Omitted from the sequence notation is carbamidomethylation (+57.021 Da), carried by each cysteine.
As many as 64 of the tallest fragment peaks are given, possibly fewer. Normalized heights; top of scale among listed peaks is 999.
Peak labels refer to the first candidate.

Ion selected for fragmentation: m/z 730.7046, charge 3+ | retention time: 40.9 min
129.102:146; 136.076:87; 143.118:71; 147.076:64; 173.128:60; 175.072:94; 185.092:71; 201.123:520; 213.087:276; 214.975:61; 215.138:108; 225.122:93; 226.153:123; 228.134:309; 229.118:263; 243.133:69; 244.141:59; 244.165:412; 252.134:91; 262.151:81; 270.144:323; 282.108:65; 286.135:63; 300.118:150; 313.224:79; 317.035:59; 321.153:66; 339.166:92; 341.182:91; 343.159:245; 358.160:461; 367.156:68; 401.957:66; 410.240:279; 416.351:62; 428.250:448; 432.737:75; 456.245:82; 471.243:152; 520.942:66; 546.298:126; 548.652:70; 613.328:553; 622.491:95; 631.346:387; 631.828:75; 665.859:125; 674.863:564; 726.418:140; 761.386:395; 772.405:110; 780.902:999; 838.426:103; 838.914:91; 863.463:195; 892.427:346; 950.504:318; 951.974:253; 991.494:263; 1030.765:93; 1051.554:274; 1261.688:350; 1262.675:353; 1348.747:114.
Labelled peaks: 244.165 = y(2), 428.250 = y(4), 613.328 = y(6), 726.418 = y(7), 863.463 = y(8), 950.504 = y(9), 1051.554 = y(10), 1261.688 = y(12), 631.346 = y(12) 2+, 674.863 = y(13) 2+, 780.902 = y(15) 2+, 838.426 = y(16) 2+, 951.974 = y(19) 2+, 175.072 = b(2), 129.102 = y(1)-H2O, 226.153 = y(2)-H2O, 410.240 = y(4)-H2O, 665.859 = y(13)-H2O 2+, 270.144 = b(3)-H2O, 147.076 = a(2), 173.128 = internal SL-CO, 185.092 = internal SP, 201.123 = internal SL, 213.087 = internal DP, 215.138 = internal IT, 228.134 = internal LGG, 229.118 = internal LD, 282.108 = internal PDS-H2O, 300.118 = internal PDS, 343.159 = internal GGLD
Putative peptide: SSLGGLDPDSPITSHLGQPSPK (prob. 0.99)
Precursor mass error: -2.0 ppm | Explained intensity: 66% | Cleavages seen: 13 of 21 | From protein: Ectodysplasin-A (EDA, Q92838) | Position in protein: 91-112 | Species: Homo sapiens | Residues the ladder does not order: G4-L6, P8-D9, P11-I12, G17-Q18, P19-S20, P21-K22

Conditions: organism=Homo sapiens. The fragmentation method was HCD.